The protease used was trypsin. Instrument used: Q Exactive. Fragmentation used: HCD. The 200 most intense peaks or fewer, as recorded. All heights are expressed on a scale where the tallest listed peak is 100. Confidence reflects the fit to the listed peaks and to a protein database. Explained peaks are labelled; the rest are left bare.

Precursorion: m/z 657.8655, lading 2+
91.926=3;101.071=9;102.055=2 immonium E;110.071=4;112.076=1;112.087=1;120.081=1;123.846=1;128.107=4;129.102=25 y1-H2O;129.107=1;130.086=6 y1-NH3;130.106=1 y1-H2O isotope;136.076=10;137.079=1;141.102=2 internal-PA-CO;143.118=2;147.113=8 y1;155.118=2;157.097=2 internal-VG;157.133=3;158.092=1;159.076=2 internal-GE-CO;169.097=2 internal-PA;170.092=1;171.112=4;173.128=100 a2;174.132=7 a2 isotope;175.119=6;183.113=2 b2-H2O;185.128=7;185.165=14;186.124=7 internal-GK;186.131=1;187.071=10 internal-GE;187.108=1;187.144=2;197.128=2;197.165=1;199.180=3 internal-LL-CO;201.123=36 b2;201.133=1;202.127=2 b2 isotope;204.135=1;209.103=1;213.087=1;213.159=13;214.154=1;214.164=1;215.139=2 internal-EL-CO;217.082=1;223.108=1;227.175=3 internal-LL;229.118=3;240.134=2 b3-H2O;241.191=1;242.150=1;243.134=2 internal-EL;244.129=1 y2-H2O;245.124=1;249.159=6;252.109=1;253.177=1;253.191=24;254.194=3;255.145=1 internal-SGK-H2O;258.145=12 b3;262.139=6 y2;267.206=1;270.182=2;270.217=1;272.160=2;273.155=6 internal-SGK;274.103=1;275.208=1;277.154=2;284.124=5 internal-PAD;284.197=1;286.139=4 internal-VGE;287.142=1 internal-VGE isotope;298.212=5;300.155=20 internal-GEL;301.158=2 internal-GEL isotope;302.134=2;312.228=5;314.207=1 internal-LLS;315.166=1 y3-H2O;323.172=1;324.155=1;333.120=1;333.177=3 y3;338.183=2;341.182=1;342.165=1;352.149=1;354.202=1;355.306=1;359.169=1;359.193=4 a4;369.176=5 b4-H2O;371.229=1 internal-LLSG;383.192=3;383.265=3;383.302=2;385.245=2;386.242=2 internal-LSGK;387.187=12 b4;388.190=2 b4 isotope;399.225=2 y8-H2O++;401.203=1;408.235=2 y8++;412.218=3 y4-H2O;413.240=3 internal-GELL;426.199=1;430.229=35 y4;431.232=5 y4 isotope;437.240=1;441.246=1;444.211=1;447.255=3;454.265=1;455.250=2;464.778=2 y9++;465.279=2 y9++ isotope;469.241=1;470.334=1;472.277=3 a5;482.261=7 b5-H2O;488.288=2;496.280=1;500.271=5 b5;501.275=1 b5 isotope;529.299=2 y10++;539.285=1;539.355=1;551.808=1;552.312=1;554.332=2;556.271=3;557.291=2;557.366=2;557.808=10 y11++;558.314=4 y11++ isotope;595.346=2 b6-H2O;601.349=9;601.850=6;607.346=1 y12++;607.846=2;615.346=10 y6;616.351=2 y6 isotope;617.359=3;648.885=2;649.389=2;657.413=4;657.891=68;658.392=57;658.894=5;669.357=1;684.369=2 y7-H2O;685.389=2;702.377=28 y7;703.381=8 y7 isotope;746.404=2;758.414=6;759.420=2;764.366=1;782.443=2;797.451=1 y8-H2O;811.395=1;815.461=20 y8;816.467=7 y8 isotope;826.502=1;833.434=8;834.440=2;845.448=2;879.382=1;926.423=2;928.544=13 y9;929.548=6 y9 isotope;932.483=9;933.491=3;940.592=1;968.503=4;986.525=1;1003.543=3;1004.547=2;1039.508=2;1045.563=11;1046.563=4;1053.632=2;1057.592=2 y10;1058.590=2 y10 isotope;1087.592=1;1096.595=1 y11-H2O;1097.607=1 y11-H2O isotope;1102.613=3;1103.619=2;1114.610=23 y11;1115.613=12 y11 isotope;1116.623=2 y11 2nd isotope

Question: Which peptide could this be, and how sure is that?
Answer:
- TVGELLSGKPADK 0.99